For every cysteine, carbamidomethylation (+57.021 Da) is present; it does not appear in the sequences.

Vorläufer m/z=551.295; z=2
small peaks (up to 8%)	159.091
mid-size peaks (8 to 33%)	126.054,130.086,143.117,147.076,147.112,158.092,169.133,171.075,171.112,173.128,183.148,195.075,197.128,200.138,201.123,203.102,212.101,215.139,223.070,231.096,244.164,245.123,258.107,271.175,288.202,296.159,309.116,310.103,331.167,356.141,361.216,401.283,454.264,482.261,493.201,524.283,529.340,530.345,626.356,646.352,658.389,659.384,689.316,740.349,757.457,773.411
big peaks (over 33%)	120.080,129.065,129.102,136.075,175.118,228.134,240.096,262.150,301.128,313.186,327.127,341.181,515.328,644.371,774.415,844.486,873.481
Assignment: EQSLENLIR
Assignment confidence: 0.99
Also possible: none found
Formula: C46H80N14O17
Calculated monoisotopic mass: 1100.5826 Da
Matched intensity: 29%
Bond coverage: 7 of 8
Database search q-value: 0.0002
Neutral mass: 1100.575 Da
Residues whose order the peaks leave open: E1-Q2
Fragment matches: 175.118 is y1+ +R | 288.202 is y2+ +I | 401.283 is y3+ +L | 515.328 is y4+ +N | 644.371 is y5+ +E | 757.457 is y6+ +L | 844.486 is y7+ +S | 258.107 is b2+ +EQ | 158.092 is y1-NH3+ | 271.175 is y2-NH3+ | 626.356 is y5-H2O+ | 240.096 is b2-H2O+ | 327.127 is b3-H2O+
Likely interfering peptide: GGIVDEGALLR (2+, m/z 550.31): 228.134 is b3+ | 529.340 is y5+ | 658.389 is y6+ | 773.411 is y7+

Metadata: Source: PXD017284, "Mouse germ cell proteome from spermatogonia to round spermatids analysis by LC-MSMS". Biological source: Mus musculus. The protease here was trypsin. MS instrument: Q Exactive HF | fragmentation: HCD.